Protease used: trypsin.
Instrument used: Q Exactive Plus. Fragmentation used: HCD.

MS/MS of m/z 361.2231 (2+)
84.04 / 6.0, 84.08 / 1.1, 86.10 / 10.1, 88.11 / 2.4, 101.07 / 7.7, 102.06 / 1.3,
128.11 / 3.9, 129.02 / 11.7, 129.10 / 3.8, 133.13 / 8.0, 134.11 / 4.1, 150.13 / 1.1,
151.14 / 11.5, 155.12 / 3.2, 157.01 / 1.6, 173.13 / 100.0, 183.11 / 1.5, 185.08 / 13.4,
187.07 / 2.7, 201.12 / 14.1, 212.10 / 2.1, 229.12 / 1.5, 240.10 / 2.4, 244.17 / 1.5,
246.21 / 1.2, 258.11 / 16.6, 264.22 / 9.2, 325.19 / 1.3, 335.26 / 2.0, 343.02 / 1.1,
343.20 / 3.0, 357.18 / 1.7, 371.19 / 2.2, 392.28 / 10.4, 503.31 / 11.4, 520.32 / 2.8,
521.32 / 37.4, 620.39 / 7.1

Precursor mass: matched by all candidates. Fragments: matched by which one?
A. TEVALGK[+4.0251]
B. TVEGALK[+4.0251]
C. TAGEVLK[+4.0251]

B, that is, TVEGALK[+4.0251]. b and y ions matched: 3 for A, 7 for B and 3 for C.

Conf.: 99%
Peak annotations: imm. E-H2O 84.04; imm. L/I 86.10; imm. E 102.06; y1-H2O 133.13; y1-NH3 134.11; y1 151.14; a2 173.13; b2-H2O 183.11; internal EG 187.07; b2 201.12; internal VE 229.12; internal EGA-H2O 240.10; y2-H2O 246.21; internal EGA 258.11; y2 264.22; y3 335.26; internal VEGA 357.18; internal EGAL 371.19; y4 392.28; y5-H2O 503.31; y5 521.32; y6 620.39